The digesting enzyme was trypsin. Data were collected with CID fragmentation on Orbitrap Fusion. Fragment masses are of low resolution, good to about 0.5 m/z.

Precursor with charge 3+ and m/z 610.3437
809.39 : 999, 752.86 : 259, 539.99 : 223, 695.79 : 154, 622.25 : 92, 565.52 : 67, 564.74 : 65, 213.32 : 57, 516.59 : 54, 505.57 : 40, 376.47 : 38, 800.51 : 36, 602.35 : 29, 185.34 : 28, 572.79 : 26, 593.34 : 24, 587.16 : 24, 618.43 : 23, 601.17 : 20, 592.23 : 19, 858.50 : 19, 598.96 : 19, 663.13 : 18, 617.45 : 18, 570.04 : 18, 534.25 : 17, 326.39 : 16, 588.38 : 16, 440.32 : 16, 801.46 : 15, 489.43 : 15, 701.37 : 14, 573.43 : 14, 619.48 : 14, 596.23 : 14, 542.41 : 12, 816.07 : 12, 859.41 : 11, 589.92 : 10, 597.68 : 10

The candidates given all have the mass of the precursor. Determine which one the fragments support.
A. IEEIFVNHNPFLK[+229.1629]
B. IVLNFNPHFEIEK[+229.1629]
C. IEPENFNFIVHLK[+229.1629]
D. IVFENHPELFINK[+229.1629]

It is B, IVLNFNPHFEIEK[+229.1629]. Counting the matched b and y ions gives 5 for A, 16 for B, 3 for C and 6 for D.

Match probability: 0.99
Assignments: 185.34 -> a2, 213.32 -> b2, 376.47 -> y1, 505.57 -> y2, 516.59 -> y6(2+), 539.99 -> y11(3+), 572.79 -> y12(3+), 618.43 -> y3, 622.25 -> y8(2+), 695.79 -> y9(2+), 752.86 -> y10(2+), 809.39 -> y11(2+)